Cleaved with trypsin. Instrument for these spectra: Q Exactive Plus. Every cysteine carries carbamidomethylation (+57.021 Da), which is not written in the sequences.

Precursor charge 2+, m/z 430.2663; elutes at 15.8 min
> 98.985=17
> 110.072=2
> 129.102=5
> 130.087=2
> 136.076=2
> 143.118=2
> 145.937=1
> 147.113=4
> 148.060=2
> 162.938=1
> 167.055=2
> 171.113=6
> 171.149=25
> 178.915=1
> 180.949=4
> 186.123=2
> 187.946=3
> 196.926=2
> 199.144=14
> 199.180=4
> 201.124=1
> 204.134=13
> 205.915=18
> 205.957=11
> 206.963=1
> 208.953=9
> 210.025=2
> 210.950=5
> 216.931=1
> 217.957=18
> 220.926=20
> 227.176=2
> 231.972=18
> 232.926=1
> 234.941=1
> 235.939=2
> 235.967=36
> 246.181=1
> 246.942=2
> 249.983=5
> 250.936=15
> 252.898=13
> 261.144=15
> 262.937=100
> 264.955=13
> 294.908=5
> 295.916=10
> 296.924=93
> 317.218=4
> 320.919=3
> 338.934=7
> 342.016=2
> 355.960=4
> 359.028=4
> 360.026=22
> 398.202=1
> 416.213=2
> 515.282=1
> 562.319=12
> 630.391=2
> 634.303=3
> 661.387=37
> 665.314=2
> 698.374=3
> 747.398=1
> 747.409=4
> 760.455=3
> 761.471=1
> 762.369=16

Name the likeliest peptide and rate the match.
VVVGSTAVK
Conf.: 99%

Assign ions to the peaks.
129.102  y1-H2O
130.087  y1-NH3
147.113  y1
171.149  a2
199.144  b2
201.124  y4-NH3(2+)
246.181  y2
317.218  y3
562.319  y6
661.387  y7
760.455  y8

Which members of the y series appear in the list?
y1, y2, y3, y6, y7 and y8.

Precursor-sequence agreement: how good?
The m/z calculates to 430.2660, so the error is +0.7 ppm.

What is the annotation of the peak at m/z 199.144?
The signal at m/z 199.144 is annotated b2: the first 2 residues (VV), charge 1+.